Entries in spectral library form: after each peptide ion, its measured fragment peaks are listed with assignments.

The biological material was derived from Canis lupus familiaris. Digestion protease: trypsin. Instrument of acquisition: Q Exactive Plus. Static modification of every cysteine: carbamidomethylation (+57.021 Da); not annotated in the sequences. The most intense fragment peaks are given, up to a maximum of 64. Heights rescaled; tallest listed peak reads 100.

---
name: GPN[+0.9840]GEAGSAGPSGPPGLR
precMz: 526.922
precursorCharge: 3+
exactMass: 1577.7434
mass_to_charge: [110.072,115.086,120.081,127.087,129.066,129.102,136.075,138.066,143.118,145.061,147.113,155.081,157.097,167.081,169.097,173.056,175.119,178.134,185.092,199.180,213.087,223.156,224.103,226.119,227.175,242.113,251.150,258.145,270.108,281.125,288.203,308.171,327.130,333.190,338.182,345.224,353.145,382.244,390.722,399.151,438.163,441.734,442.278,456.172,470.189,479.295,509.199,539.330,563.320,584.232,596.352,653.251,671.265,674.372,683.383,693.370,698.395,780.435,781.315,799.317,804.421,827.436,837.456,982.534]
relInt: [50,8,20,61,8,37,9,6,6,10,16,42,21,17,7,5,40,6,17,20,9,32,28,6,11,13,16,6,16,7,8,7,15,5,11,10,8,7,17,17,9,6,79,7,6,6,9,100,7,6,73,14,9,11,93,13,25,30,12,12,19,9,12,7]
assignment: [null,null,null,"a2","internal AG",null,null,null,null,"internal GS",null,"b2","internal PS-CO","internal PS-H2O",null,"internal N[+0.9840]G","y1",null,"internal PS",null,"internal PN[+0.9840]",null,null,"internal AGP",null,"a3",null,null,"b3",null,"y2",null,"b4","y7-H2O^2+",null,"y3",null,null,"y8^2+","internal PN[+0.9840]GE","b5-H2O",null,"y4","b5","internal PN[+0.9840]GEA",null,"b6-H2O","y5",null,"b7","y6","b8-H2O","b8",null,"y7",null,null,"y8","b10-H2O","b10",null,null,"y9",null]
Confidence: 98%

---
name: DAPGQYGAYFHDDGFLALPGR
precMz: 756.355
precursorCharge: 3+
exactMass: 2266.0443
mass_to_charge: [159.077,172.108,175.119,186.087,187.071,213.087,221.092,232.140,247.107,253.094,255.145,263.139,264.134,269.160,283.140,292.129,314.134,329.193,349.152,368.121,403.162,418.209,427.198,442.277,446.203,449.203,477.206,478.202,513.315,544.215,548.258,557.238,574.257,599.304,626.398,626.757,691.283,694.667,719.296,728.306,737.330,773.468,830.489,854.343,945.515,1010.398,1041.492,1060.541,1136.476,1154.469,1194.517,1197.602,1344.667,1344.673,1357.597,1427.595,1507.727,1507.743,1578.770,1635.789,1635.795,1798.852,1983.939,2080.988]
relInt: [41,28,23,13,9,7,10,5,10,13,18,6,8,5,94,28,6,100,5,7,5,11,5,41,10,6,8,7,63,5,5,7,9,43,39,6,5,6,5,5,6,11,65,5,45,5,7,72,6,5,5,58,12,32,5,12,15,10,7,25,7,23,18,5]
assignment: ["a2",null,"y1","internal GQ","b2",null,"internal YG","y2",null,"internal HD",null,null,"internal QY-CO",null,"internal PGQ","internal QY",null,"y3","internal GQY","internal HDD",null,null,null,"y4","internal PGQY",null,null,null,"y5",null,null,null,null,"y11^2+","y6",null,null,null,"b13^2+",null,null,"y7","y8",null,"y9",null,null,"y10",null,null,null,"y11","y12",null,null,null,"y13",null,"y14","y15",null,"y16","y18","y19"]
Confidence: 99%